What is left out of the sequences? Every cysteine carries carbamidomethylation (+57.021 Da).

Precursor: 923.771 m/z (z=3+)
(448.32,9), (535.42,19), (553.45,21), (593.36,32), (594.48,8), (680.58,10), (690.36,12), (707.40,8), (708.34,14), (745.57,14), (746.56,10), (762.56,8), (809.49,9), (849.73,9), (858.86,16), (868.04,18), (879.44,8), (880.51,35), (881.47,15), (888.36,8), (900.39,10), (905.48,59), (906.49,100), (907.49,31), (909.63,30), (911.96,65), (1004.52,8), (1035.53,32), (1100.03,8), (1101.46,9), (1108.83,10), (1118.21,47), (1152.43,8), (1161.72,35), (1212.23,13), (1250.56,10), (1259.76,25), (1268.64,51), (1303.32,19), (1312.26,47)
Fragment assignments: [(448.32, "y4"), (535.42, "y5 +S"), (762.56, "y7 +NI"), (1035.53, "y10 +TGD"), (708.34, "b12^2"), (868.04, "b15^2 +STM"), (1004.52, "b18^2 +TGD"), (1118.21, "b20^2 +NI"), (1161.72, "b21^2 +S"), (1212.23, "b22^2 +T"), (1268.64, "b23^2 +L"), (1312.26, "b24^2 +S"), (1250.56, "y12-NH3"), (858.86, "b15-H2O^2"), (909.63, "b16-H2O^2"), (1152.43, "b21-H2O^2"), (1259.76, "b23-H2O^2"), (1303.32, "b24-H2O^2")]
Matches:
#1 IDEQVEKDETEVSTMTGDNISTLSK: 0.90
Modifications: none; Share of listed intensity explained: 45%; Bonds covered: 8 of 24; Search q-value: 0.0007; Order not shown by the fragments: I1-V12, S13-M15, T16-D18, N19-I20

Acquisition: The sample material stems from Saccharomyces cerevisiae. Recorded for this sample: run type: fraction series; material: daughter cells; time: one synchronized cell cycle from virgin G1 cells; fraction: 1. The sample was digested using trypsin. Source instrument: LTQ Orbitrap. Fragment tolerance: 0.5 m/z.